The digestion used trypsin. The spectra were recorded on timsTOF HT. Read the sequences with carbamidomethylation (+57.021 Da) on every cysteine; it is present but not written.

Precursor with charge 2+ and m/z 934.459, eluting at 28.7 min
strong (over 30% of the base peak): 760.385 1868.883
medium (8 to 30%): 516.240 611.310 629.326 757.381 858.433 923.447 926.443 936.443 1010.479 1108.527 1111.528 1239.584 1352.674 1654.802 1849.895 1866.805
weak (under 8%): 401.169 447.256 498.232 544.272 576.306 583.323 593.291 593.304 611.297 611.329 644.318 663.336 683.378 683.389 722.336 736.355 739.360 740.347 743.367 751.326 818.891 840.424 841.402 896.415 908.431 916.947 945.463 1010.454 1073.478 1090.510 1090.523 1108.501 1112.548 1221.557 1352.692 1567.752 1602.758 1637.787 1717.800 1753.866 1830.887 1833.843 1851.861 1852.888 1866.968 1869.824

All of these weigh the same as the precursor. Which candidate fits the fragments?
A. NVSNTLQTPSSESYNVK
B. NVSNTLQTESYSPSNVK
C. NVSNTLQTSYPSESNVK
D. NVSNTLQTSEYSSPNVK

The peptide is NVSNTLQTSYPSESNVK (C). Totals of matched b and y ions: 12 for A, 12 for B, 17 for C and 13 for D.

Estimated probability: 0.99
Ions assigned:
  401.169 PSES internal
  447.256 y(4)
  498.232 b(5)-H2O
  516.240 b(5)
  611.297 y(11)-H2O++
  611.310 b(6)-H2O
  629.326 b(6)
  663.336 y(6)
  757.381 b(7)
  760.385 y(7)
  818.891 y(15)-H2O++
  840.424 b(8)-H2O
  841.402 b(8)-NH3
  858.433 b(8)
  923.447 y(8)
  945.463 b(9)
  1010.479 y(9)
  1090.523 b(10)-H2O
  1108.527 b(10)
  1111.528 y(10)
  1239.584 y(11)
  1352.674 y(12)
  1567.752 y(14)
  1654.802 y(15)
  1753.866 y(16)